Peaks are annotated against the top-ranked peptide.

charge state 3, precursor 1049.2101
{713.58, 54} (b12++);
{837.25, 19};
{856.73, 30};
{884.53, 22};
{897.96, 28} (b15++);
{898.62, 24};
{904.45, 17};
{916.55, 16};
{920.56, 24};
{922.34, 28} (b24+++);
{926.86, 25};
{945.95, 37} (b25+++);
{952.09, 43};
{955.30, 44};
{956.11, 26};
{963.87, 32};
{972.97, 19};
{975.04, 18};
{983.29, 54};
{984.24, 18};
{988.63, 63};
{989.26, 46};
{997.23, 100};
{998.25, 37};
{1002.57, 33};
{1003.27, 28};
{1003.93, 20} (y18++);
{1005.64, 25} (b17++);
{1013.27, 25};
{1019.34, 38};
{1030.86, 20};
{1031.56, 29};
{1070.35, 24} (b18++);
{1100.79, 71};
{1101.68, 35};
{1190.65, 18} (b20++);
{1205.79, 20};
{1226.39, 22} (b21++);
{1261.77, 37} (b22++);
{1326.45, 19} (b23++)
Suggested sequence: RAKEELERQAVDQIKSQEQLAAELAEY
How sure: probable, 90%
Molecular formula: C134H221N39O48 | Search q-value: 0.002 | Protein match: Ezrin (EZR, P15311) | Protein's organism: Homo sapiens | Stretches of unproven order: R1-Q9, A10-D12, Q13-K15, S16-Q17, Q19-L20, E26-Y27

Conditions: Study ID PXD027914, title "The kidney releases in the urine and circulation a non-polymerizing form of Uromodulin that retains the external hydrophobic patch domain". organism=Homo sapiens. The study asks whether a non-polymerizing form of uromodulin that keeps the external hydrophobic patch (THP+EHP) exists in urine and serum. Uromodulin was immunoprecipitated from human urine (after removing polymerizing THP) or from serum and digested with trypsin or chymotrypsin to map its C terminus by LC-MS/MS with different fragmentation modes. Enzymatic digestion was performed using chymotrypsin. These are CID spectra. Fragment tolerance: 0.5 m/z.